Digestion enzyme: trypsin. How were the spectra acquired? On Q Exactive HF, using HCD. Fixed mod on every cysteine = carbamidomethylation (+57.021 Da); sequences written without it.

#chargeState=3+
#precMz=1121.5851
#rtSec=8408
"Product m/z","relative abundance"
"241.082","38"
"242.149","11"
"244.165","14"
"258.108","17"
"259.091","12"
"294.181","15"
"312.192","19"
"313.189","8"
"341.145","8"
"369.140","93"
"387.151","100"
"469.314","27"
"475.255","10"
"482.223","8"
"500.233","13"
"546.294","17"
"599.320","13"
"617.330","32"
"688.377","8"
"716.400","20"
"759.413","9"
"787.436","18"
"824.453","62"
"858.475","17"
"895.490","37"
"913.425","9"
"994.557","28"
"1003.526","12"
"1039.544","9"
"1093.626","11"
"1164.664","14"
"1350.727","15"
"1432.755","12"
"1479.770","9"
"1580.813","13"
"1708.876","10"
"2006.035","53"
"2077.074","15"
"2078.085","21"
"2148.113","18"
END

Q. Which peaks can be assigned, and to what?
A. 241.082 -> b2-H2O, 242.149 -> int(QI), 244.165 -> y2, 258.108 -> int(EQ), 259.091 -> b2, 294.181 -> int(PLT-H2O), 312.192 -> int(PLT), 313.189 -> int(AAVA), 369.140 -> b3-H2O, 387.151 -> b3, 469.314 -> y4, 475.255 -> int(PLTY), 482.223 -> b4-H2O, 500.233 -> b4, 546.294 -> int(PLTYA), 617.330 -> int(PLTYAA), 824.453 -> y7, 895.490 -> y8, 994.557 -> y9, 1003.526 -> y19 2+, 1093.626 -> y10, 1164.664 -> y11, 1350.727 -> y13, 1479.770 -> y14, 1580.813 -> y15, 1708.876 -> y16, 2006.035 -> y19, 2077.074 -> y20, 2078.085 -> y20 isotope, 2148.113 -> y21

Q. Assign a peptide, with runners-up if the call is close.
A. EEQIPLTYAAVAAPTVQTEGEAVVAPEEPKPK - secure, 99%

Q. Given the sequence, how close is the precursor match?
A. That is an error of +1.2 ppm, since the calculated m/z is 1121.5837.

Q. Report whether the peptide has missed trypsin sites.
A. None were missed.